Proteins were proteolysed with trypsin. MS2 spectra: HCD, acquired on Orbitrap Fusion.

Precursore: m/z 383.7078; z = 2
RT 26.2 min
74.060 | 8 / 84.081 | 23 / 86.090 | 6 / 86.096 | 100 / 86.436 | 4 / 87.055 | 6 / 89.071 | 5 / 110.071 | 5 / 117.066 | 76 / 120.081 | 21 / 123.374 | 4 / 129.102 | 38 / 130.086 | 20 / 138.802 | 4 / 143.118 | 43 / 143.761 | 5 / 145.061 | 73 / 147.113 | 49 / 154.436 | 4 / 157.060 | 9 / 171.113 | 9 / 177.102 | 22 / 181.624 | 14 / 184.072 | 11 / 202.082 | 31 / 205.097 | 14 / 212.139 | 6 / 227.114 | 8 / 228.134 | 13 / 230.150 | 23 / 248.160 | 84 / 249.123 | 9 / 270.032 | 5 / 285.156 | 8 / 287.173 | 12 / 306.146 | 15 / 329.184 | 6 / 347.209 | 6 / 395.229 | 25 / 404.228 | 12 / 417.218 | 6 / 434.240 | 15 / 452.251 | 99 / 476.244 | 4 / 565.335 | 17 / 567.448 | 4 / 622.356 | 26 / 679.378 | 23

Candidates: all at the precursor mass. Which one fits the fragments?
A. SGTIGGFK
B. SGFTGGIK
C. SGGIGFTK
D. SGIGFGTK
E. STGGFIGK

Candidate C, SGGIGFTK.

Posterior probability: 0.99
Ions assigned:
mz,ion
74.060,immonium T
84.081,immonium K-NH3
86.096,immonium L/I
117.066,a2
120.081,immonium F
129.102,y1-H2O
130.086,y1-NH3
143.118,int GI-CO
145.061,b2
147.113,y1
171.113,int GI
177.102,int GF-CO
184.072,b3-H2O
202.082,b3
205.097,int GF
228.134,int GGI
230.150,y2-H2O
248.160,y2
249.123,int FT
285.156,int GGIG
306.146,int GFT
395.229,y3
434.240,y4-H2O
452.251,y4
565.335,y5
622.356,y6
679.378,y7